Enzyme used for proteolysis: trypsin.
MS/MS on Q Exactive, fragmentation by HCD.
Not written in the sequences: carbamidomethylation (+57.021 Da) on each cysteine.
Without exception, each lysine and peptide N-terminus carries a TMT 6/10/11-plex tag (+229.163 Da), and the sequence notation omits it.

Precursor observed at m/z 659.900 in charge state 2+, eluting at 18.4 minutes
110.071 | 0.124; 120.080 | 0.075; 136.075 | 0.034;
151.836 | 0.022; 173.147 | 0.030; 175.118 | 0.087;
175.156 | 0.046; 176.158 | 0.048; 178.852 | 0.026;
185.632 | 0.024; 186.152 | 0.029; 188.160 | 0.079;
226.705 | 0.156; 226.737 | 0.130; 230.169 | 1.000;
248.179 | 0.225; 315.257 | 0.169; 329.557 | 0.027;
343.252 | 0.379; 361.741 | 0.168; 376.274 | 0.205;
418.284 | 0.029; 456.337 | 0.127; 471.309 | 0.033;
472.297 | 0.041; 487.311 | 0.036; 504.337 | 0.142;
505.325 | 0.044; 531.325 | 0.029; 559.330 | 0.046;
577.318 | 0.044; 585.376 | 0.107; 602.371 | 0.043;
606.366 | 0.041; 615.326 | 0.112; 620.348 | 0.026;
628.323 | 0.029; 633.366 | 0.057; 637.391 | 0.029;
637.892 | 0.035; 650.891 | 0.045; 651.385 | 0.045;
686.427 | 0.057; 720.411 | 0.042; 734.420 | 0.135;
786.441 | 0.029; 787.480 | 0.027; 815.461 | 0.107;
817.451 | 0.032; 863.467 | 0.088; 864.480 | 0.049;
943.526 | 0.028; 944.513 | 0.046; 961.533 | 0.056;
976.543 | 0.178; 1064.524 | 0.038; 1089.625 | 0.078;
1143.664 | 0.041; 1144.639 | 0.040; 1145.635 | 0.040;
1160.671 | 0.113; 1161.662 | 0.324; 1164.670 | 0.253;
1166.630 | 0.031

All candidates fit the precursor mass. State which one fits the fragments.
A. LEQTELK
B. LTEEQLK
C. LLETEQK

Chosen: C (LLETEQK). Per candidate, the matched b and y ions number 5 for A, 4 for B and 12 for C.

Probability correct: 0.99
Labelled peaks: 376.274 -> y1 | 504.337 -> y2 | 633.366 -> y3 | 734.420 -> y4 | 863.467 -> y5 | 976.543 -> y6 | 343.252 -> b1 | 456.337 -> b2 | 585.376 -> b3 | 686.427 -> b4 | 815.461 -> b5 | 943.526 -> b6 | 487.311 -> y2-NH3 | 315.257 -> a1 | 787.480 -> a5 | 650.891 -> precursor-H2O^2 | 651.385 -> precursor-NH3^2 | 230.169 -> cleaved tag | 864.480 -> y5 iso1